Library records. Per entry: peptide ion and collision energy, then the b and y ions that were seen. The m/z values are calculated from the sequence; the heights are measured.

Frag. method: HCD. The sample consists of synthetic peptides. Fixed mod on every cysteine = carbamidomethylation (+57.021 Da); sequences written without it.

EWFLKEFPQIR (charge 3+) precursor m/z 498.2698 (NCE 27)
peak 175.119 40 [y1]
peak 257.161 450 [y4^2+]
peak 288.203 80 [y2]
peak 316.129 40 [b2]
peak 330.695 30 [y5^2+]
peak 416.262 190 [y3]
peak 459.264 380 [y7^2+]
peak 463.198 10 [b3]
peak 513.314 999 [y4]
peak 515.806 280 [y8^2+]
peak 589.340 589 [y9^2+]
peak 660.383 140 [y5]
peak 682.380 50 [y10^2+]
peak 789.425 210 [y6]
peak 833.419 20 [b6]
peak 917.520 60 [y7]

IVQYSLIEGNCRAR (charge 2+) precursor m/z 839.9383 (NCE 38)
peak 175.119 669 [y1]
peak 213.160 659 [b2]
peak 246.156 280 [y2]
peak 341.218 999 [b3]
peak 402.257 80 [y3]
peak 431.701 90 [y7^2+]
peak 488.243 100 [y8^2+]
peak 504.282 110 [b4]
peak 544.785 100 [y9^2+]
peak 562.288 50 [y4]
peak 588.301 160 [y10^2+]
peak 591.314 140 [b5]
peak 669.833 230 [y11^2+]
peak 704.398 70 [b6]
peak 733.352 360 [y6]
peak 733.862 430 [y12^2+]
peak 783.396 260 [y13^2+]
peak 862.395 190 [y7]
peak 975.479 150 [y8]
peak 1088.563 60 [y9]
peak 1175.595 190 [y10]
peak 1338.658 130 [y11]

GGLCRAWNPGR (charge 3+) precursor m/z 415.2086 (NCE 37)
peak 115.050 80 [b2]
peak 165.100 150 [y3^2+]
peak 175.119 539 [y1]
peak 228.134 30 [b3]
peak 232.140 190 [y2]
peak 329.193 999 [y3]
peak 388.165 40 [b4]
peak 428.730 60 [y7^2+]
peak 443.236 280 [y4]
peak 508.746 500 [y8^2+]
peak 535.253 20 [b10^2+]
peak 544.266 150 [b5]
peak 565.288 120 [y9^2+]
peak 615.303 80 [b6]
peak 629.315 130 [y5]
peak 700.353 170 [y6]
peak 801.382 70 [b7]
peak 915.425 20 [b8]

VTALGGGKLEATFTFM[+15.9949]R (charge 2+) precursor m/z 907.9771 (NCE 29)
peak 175.119 599 [y1]
peak 201.123 400 [b2]
peak 272.160 599 [b3]
peak 687.348 200 [y12^2+]
peak 715.858 400 [y13^2+]
peak 717.339 400 [y5]
peak 772.401 599 [y14^2+]
peak 797.488 400 [b9]
peak 807.919 799 [y15^2+]
peak 818.387 400 [y6]
peak 858.443 400 [y16^2+]
peak 889.424 400 [y7]
peak 926.531 400 [b10]
peak 1018.466 599 [y8]
peak 1131.550 799 [y9]
peak 1373.688 200 [y12]
peak 1430.710 999 [y13]

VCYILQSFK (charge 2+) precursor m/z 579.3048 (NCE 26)
peak 147.113 30 [y1]
peak 260.106 509 [b2]
peak 294.181 20 [y2]
peak 381.213 80 [y3]
peak 423.170 130 [b3]
peak 509.272 90 [y4]
peak 529.771 300 [y8^2+]
peak 536.254 30 [b4]
peak 622.356 240 [y5]
peak 649.338 20 [b5]
peak 735.440 280 [y6]
peak 898.503 999 [y7]
peak 1058.534 170 [y8]

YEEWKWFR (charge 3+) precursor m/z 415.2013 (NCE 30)
peak 175.119 200 [y1]
peak 293.113 140 [b2]
peak 318.684 80 [y4^2+]
peak 322.187 400 [y2]
peak 411.724 170 [y5^2+]
peak 422.156 50 [b3]
peak 476.245 60 [y6^2+]
peak 508.267 999 [y3]
peak 540.767 200 [y7^2+]
peak 636.362 410 [y4]
peak 822.441 190 [y5]
peak 951.484 20 [y6]

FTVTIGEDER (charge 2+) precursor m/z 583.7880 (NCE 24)
peak 175.119 30 [y1]
peak 249.123 420 [b2]
peak 304.162 160 [y2]
peak 348.192 40 [b3]
peak 359.672 30 [y6^2+]
peak 410.196 30 [y7^2+]
peak 419.188 40 [y3]
peak 449.239 170 [b4]
peak 459.730 150 [y8^2+]
peak 510.254 30 [y9^2+]
peak 548.231 80 [y4]
peak 562.324 40 [b5]
peak 605.253 999 [y5]
peak 718.337 390 [y6]
peak 819.384 709 [y7]
peak 918.453 470 [y8]
peak 1019.500 60 [y9]

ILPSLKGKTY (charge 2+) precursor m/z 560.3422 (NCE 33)
peak 182.081 70 [y1]
peak 227.175 110 [b2]
peak 283.129 50 [y2]
peak 398.732 30 [y7^2+]
peak 447.258 999 [y8^2+]
peak 468.245 50 [y4]
peak 503.800 80 [y9^2+]
peak 596.340 70 [y5]
peak 709.424 60 [y6]
peak 796.456 100 [y7]
peak 893.509 460 [y8]

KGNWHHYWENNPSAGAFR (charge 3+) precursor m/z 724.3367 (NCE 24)
peak 175.119 60 [y1]
peak 322.187 40 [y2]
peak 353.188 290 [y7^2+]
peak 380.686 90 [b6^2+]
peak 410.209 30 [y8^2+]
peak 450.246 130 [y4]
peak 462.217 200 [b7^2+]
peak 467.230 30 [y9^2+]
peak 486.246 30 [b4]
peak 521.283 150 [y5]
peak 555.257 230 [b8^2+]
peak 608.315 180 [y6]
peak 619.778 340 [b9^2+]
peak 623.305 160 [b5]
peak 624.791 70 [y11^2+]
peak 676.800 270 [b10^2+]
peak 705.368 999 [y7]
peak 733.821 889 [b11^2+]
peak 760.364 130 [b6]
peak 774.853 150 [y13^2+]
peak 782.347 60 [b12^2+]
peak 819.411 180 [y8]
peak 825.863 50 [b13^2+]
peak 843.382 50 [y14^2+]
peak 861.382 20 [b14^2+]
peak 923.427 80 [b7]
peak 933.454 160 [y9]
peak 1021.954 150 [y17^2+]
peak 1062.496 160 [y10]
peak 1109.506 30 [b8]
peak 1248.576 70 [y11]

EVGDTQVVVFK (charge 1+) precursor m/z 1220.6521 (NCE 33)
peak 147.113 50 [y1]
peak 229.118 70 [b2]
peak 294.181 290 [y2]
peak 393.250 240 [y3]
peak 401.167 130 [b4]
peak 492.318 529 [y4]
peak 502.214 100 [b5]
peak 591.386 280 [y5]
peak 630.273 579 [b6]
peak 719.445 110 [y6]
peak 729.341 999 [b7]
peak 820.493 210 [y7]
peak 828.410 669 [b8]
peak 927.478 230 [b9]
peak 992.541 110 [y9]
peak 1074.547 50 [b10]

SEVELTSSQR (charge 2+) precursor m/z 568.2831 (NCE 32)
peak 175.119 70 [y1]
peak 217.082 949 [b2]
peak 303.178 30 [y2]
peak 316.150 230 [b3]
peak 346.190 20 [y6^2+]
peak 390.210 70 [y3]
peak 445.193 140 [b4]
peak 477.242 320 [y4]
peak 558.277 20 [b5]
peak 578.289 789 [y5]
peak 691.373 759 [y6]
peak 820.416 999 [y7]
peak 919.484 579 [y8]

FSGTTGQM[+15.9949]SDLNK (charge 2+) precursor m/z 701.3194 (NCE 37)
peak 147.113 430 [y1]
peak 235.108 719 [b2]
peak 261.156 999 [y2]
peak 292.129 130 [b3]
peak 374.240 609 [y3]
peak 393.177 80 [b4]
peak 426.200 40 [y7^2+]
peak 454.711 20 [y8^2+]
peak 489.267 360 [y4]
peak 505.235 90 [y9^2+]
peak 551.246 20 [b6]
peak 555.758 20 [y10^2+]
peak 576.299 659 [y5]
peak 584.269 170 [y11^2+]
peak 723.334 440 [y6]
peak 851.393 110 [y7]
peak 908.414 599 [y8]
peak 913.372 20 [b9]
peak 1009.462 370 [y9]
peak 1110.510 40 [y10]
peak 1167.531 110 [y11]
peak 1254.563 80 [y12]